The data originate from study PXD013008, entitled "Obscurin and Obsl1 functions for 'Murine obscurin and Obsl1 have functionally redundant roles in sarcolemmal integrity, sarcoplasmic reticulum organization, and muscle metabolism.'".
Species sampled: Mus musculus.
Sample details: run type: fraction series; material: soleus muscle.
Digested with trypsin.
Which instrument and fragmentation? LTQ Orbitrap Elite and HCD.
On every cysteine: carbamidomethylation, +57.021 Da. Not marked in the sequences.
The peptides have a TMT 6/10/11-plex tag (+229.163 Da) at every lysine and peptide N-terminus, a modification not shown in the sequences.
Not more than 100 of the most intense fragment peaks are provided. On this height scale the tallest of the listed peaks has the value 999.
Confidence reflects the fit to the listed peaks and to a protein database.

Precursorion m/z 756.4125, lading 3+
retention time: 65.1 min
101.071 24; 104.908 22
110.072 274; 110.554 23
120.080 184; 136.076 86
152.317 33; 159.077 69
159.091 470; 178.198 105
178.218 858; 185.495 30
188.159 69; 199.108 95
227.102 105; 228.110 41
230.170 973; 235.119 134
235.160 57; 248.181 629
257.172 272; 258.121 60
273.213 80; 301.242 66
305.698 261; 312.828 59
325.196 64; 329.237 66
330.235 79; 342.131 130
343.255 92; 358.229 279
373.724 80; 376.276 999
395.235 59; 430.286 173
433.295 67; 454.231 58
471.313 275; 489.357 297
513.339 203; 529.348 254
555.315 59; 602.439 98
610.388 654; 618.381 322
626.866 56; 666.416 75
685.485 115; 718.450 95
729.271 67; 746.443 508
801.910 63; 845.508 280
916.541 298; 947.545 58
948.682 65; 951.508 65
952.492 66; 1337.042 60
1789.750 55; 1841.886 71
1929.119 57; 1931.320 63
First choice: QIFQVAWVDPEDPHK
Conf.: 0.99
Theoretical neutral mass: 2266.2152 Da
Explained intensity: 60%
Source protein: Acetyl-CoA carboxylase 2 (Acacb, E9Q4Z2)
Residues whose order the peaks leave open: W7-D9, P10-D12
What each peak is:
ion	m/z
y1	376.276
y2	513.339
y2++	257.172
y3	610.388
y3++	305.698
y6	951.508
b1	358.229
b2	471.313
b3	618.381
b4	746.443
b5	845.508
b6	916.541
a1	330.235
internal-PE-CO	199.108
internal-PE	227.102
internal-PH	235.119
internal-DPE	342.131
imm(Q)	101.071
imm(H)	110.072
imm(F)	120.080
imm(W)	159.091
cleaved tag	230.170